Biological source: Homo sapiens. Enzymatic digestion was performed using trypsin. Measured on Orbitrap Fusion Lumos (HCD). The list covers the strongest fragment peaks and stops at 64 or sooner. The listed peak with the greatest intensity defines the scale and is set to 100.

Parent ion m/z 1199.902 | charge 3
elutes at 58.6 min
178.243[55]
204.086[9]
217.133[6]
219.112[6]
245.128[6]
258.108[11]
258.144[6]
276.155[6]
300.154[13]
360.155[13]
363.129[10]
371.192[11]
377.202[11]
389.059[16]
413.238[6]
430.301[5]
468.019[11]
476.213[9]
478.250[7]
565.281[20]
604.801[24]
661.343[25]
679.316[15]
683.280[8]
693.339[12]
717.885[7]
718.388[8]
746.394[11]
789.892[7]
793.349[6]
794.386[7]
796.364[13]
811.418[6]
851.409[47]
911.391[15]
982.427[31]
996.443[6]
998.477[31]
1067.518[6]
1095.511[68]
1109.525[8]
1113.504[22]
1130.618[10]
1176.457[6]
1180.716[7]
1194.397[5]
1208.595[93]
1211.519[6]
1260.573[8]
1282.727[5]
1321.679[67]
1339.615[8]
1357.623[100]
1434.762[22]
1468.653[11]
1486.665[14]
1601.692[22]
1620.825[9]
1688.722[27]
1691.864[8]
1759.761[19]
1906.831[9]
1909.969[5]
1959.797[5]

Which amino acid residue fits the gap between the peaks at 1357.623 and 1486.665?
A residue mass of 129.043, that of glutamate (E), matches the observed gap of 129.042.

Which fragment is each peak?
ion	m/z
y2	276.155
y3	377.202
y4	478.250
y5	565.281
y6	693.339
y7	794.386
y8	851.409
y9	998.477
y10	1113.504
y11	1260.573
y12	1357.623
y12++	679.316
y13	1486.665
y14	1601.692
y15	1688.722
y16	1759.761
y17	1906.831
b3	360.155
b6	683.280
b7	796.364
b8	911.391
b9	982.427
b10	1095.511
b11	1208.595
b11++	604.801
b12	1321.679
b12++	661.343
b13	1434.762
b13++	717.885
b14++	746.394
b15	1620.825
b16	1691.864
b18	1909.969
y2-H2O	258.144
y12-H2O	1339.615
y13-H2O	1468.653
a10	1067.518
int(PF-CO)	217.133
int(AF)	219.112
int(PF)	245.128
int(GEA)	258.108
int(LDA)	300.154
int(LGEA)	371.192
int(LDAI)	413.238
b13++ iso1	718.388

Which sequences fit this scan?
VMEDAHLDAILILGEAFASDEPFDFGTQSTTEK
Estimated probability: 0.99
Not ruled out: none

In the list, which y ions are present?
y2, y3, y4, y5, y6, y7, y8, y9, y10, y11, y12, y13, y14, y15, y16 and y17.

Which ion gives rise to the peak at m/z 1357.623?
At m/z 1357.623: y12, corresponding to the last 12 residues (PFDFGTQSTTEK), charge 1+.